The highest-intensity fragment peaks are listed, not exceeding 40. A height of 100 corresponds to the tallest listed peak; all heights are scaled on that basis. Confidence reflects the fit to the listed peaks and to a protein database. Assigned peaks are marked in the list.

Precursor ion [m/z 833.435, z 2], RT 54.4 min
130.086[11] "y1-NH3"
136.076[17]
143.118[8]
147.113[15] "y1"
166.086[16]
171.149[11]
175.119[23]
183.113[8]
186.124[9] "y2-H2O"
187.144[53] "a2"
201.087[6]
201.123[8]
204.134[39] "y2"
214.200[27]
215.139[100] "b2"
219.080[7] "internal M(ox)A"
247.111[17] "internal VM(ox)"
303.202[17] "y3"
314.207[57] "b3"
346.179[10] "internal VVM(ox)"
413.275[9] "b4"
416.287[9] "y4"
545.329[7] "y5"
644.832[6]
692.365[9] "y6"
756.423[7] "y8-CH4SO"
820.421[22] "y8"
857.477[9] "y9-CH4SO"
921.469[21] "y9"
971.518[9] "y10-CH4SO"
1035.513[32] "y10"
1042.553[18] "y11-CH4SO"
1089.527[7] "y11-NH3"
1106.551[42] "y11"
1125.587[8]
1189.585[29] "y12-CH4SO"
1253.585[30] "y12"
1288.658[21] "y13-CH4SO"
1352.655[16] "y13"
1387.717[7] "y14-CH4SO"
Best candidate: TLVVM(ox)ANTGAM(ox)ELVGK - 99%
Modified residues: oxidation on M5 and oxidation on M11
Theoretical neutral mass: 1664.8477 Da
Matched intensity: 82%
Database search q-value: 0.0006
Observed mass: 1664.855 Da

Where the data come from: Digestion: trypsin. The instrument used was Q Exactive.